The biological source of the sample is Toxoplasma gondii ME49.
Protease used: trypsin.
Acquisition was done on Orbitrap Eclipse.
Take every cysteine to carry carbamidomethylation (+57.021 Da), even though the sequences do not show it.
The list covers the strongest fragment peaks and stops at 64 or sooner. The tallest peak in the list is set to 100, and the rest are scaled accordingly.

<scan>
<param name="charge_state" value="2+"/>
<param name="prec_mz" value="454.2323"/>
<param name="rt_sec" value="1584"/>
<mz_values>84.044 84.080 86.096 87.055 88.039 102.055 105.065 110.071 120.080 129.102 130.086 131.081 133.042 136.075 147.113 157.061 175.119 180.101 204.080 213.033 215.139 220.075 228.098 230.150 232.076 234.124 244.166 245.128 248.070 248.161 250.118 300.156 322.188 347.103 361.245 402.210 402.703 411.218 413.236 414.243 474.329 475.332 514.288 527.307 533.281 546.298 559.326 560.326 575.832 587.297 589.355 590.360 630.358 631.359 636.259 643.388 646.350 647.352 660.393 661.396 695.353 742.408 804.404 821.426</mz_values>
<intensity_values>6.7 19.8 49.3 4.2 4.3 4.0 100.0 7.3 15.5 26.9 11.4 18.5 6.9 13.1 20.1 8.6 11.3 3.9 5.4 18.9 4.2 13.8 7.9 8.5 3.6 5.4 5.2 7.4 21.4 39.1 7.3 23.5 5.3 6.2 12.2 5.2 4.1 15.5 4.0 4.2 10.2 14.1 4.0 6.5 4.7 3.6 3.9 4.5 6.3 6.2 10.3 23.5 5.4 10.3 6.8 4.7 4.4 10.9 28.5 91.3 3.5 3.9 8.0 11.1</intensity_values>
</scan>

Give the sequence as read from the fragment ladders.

For the precursor at m/z 454.2323 in charge state 2+, the neutral mass is 906.450 Da.

From the C-terminus, the y series, with water plus one proton (19.018) as its origin:
y1 147.113: +128.095 = K
y2 248.161: +101.048 = T
y3 361.245: +113.084 = L/I
y4 474.329: +113.084 = L/I
y5 589.355: +115.026 = D
y6 660.393: +71.038 = A
From the final y ion to the whole peptide (MH+): 247.06 = maybe C(+57.02) + S; order not shown

What the steps support is <247.06>ADLLTK; they leave the rest open. Any L could be I.

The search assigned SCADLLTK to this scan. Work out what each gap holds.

247.06: SC(cam), 247.063 by calculation
The whole peptide comes to 906.448 Da, against 906.450 measured.

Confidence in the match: high, 99%
Peak assignments: 84.08 is imm. K-NH3, 86.10 is imm. L/I, 88.04 is imm. D, 129.10 is y1-H2O, 130.09 is y1-NH3, 133.04 is imm. C(cam), 147.11 is y1, 220.08 is a2, 230.15 is y2-H2O, 248.07 is b2, 248.16 is y2, 300.16 is int. ADL, 322.19 is y6-NH3++, 347.10 is int. CAD, 361.25 is y3, 413.24 is int. ADLL, 474.33 is y4, 589.36 is y5, 660.39 is y6